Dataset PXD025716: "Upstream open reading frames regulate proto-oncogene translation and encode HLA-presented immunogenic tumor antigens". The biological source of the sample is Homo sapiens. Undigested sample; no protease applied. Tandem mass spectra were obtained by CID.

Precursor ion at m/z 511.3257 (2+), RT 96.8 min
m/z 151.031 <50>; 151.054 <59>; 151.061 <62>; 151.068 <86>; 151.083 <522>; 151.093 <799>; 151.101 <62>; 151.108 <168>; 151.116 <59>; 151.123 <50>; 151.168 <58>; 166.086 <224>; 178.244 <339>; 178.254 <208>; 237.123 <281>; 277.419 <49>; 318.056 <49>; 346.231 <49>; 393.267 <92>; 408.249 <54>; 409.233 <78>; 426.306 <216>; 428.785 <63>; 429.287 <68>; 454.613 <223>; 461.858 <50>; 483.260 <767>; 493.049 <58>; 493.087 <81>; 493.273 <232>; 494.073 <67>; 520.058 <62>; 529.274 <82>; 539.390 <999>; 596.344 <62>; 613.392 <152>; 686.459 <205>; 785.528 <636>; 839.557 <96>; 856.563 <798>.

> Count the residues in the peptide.
9 residues.

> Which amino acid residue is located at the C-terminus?
F, phenylalanine.

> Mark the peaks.
166.086 [y1], 237.123 [y2], 483.260 [y4], 596.344 [y5], 426.306 [b4], 539.390 [b5], 686.459 [b6], 785.528 [b7], 393.267 [b7^2], 856.563 [b8], 428.785 [b8^2], 429.287 [b8^2 iso1]

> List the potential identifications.
KIALLFVAF
P(correct): 99%
Alternatives: n/a

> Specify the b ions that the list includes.
b4, b5, b6, b7 and b8.

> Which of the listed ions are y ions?
y1, y2, y4 and y5.

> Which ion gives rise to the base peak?
m/z 539.390 is assigned as b5, that is, the first 5 residues (KIALL), charge 1+.

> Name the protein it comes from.
Solute carrier family 35 member F2 (SLC35F2, Q8IXU6), residues 260 to 268.